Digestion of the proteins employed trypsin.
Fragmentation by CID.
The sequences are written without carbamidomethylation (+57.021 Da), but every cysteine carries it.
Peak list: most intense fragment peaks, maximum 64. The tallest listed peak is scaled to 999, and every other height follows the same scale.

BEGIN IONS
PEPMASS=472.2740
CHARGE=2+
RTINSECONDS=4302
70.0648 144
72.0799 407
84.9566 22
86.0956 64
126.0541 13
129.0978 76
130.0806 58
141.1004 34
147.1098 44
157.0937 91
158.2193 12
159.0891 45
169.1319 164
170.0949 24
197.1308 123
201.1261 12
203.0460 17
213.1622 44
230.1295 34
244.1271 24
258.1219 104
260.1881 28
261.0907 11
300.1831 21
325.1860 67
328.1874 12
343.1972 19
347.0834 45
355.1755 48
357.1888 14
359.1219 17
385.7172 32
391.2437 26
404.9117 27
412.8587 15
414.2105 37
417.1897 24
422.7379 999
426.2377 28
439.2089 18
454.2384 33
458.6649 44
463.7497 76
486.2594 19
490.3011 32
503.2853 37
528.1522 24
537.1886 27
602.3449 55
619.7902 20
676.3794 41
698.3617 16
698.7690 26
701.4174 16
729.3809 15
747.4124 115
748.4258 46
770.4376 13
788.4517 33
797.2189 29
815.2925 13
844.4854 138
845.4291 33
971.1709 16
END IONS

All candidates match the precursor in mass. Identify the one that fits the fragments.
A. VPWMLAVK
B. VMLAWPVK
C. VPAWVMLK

Answer C: VPAWVMLK. b and y ions that find a matching peak: 5 for A, 3 for B and 8 for C.

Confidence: 95%
Annotation: 147.1098 is y1; 391.2437 is y3; 490.3011 is y4; 676.3794 is y5; 747.4124 is y6; 844.4854 is y7; 422.7379 is y7^2; 197.1308 is b2; 454.2384 is b4; 169.1319 is a2; 463.7497 is parent-NH3^2; 258.1219 is AW internal; 355.1755 is PAW internal; 357.1888 is AWV internal; 417.1897 is WVM internal; 698.3617 is PAWVML internal; 70.0648 is immonium P; 72.0799 is immonium V; 86.0956 is immonium L/I; 159.0891 is immonium W